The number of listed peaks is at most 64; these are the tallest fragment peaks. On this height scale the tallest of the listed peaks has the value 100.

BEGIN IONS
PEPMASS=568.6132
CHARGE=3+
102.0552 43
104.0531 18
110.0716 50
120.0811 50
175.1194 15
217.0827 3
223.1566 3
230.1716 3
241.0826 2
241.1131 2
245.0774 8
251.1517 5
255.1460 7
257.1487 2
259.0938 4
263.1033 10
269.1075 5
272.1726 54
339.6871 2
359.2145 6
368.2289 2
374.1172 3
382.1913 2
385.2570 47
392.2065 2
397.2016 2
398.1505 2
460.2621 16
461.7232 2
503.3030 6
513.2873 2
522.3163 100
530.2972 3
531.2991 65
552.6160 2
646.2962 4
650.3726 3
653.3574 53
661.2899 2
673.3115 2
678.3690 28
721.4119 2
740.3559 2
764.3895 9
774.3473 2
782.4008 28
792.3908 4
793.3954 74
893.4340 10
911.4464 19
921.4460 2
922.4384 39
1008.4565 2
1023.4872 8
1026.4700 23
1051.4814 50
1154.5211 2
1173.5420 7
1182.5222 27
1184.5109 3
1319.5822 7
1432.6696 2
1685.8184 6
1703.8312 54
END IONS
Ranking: {"(+229.16)-ETAFDEEMHLPR": "99%"}
Modifications: a TMT 6/10/11-plex tag on the N-terminus
Formula: C71[13C]4H115N18[15N]O24S
Theoretical neutral mass: 1702.8188 Da
Mass error: -0.6 ppm
Intensity explained: 96%
Cleavages seen: 11 of 11
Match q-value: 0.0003
Protein match: G-protein coupled receptor family C group 5 member B (Gprc5b, Q923Z0)
Protein positions: 317-328
Species: Mus musculus
Stretches of unproven order: none
Fragment assignments: 102.0552: immonium E; 104.0531: immonium M; 110.0716: immonium H; 120.0811: immonium F; 175.1194: y1; 217.0827: internal DE-CO; 223.1566: internal HL-CO; 230.1716: tag ion; 241.0826: internal EE-H2O; 241.1131: internal MH-CO; 245.0774: internal DE; 251.1517: internal HL; 255.1460: y2-NH3; 259.0938: internal EE; 263.1033: internal FD; 269.1075: internal MH; 272.1726: y2; 359.2145: b1; 368.2289: y3-NH3; 382.1913: internal MHL; 385.2570: y3; 398.1505: internal EMH; 460.2621: b2; 503.3030: a3; 513.2873: b3-H2O; 522.3163: y4; 531.2991: b3; 650.3726: a4; 653.3574: y5; 673.3115: y11^2; 678.3690: b4; 764.3895: y6-H2O; 782.4008: y6; 793.3954: b5; 893.4340: y7-H2O; 911.4464: y7; 922.4384: b6; 1008.4565: y8-H2O; 1023.4872: a7; 1026.4700: y8; 1051.4814: b7; 1154.5211: a8; 1173.5420: y9; 1182.5222: b8; 1319.5822: b9; 1432.6696: b10; 1703.8312: precursor

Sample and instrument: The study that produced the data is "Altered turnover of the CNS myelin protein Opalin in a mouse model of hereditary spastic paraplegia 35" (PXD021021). The sample originates from Mus musculus. Conditions of this sample: material: brain myelin; mixed conditions: wild type and FA2H knockout at 6, 13 and 17 months. Proteins were proteolysed with trypsin. Instrument | LTQ Orbitrap Velos. The software merged each recognised isotope cluster into one peak at charge 1.